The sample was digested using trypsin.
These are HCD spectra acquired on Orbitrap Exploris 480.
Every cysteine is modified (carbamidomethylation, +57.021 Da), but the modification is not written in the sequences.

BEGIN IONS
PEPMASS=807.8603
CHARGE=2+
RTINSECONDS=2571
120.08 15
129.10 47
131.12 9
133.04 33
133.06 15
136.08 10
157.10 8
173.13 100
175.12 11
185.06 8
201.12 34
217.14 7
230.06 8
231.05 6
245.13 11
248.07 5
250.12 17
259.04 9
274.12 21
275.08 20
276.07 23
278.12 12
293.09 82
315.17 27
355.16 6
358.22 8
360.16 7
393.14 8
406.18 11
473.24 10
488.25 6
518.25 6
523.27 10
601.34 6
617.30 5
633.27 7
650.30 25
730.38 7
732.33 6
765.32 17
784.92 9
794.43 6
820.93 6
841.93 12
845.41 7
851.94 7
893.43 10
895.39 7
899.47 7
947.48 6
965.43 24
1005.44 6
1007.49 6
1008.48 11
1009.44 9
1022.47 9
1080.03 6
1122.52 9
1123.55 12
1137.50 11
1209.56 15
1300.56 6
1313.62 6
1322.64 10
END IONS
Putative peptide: SINYDEKDPFLCN
Confidence in the match: 0.99
Mods: only the fixed ones
Error: +1.8 ppm
Explained intensity: 66%
Backbone bonds with an ion: 9 of 12
Measured neutral mass: 1613.706 Da
Fragment matches: a2 173.13, y2 293.09, b2 201.12, immonium C(cam) 133.04, b3 315.17, y5 650.30, b8 965.43, y2-NH3 276.07, internal LC 274.12, y2-H2O 275.08, internal NY-CO 250.12, immonium F 120.08, y1 133.06, internal NY 278.12, y9 1137.50, internal PF 245.13, y3 406.18, immonium Y 136.08, y7 893.43, internal DPFL 473.24, b11 1322.64, y8 1022.47, internal NYD 393.14, internal PFL 358.22, internal PF-CO 217.14, internal DPF 360.16, y5-NH3 633.27, internal PFLC 518.25, y8-NH3 1005.44, y10 1300.56, internal KDPF 488.25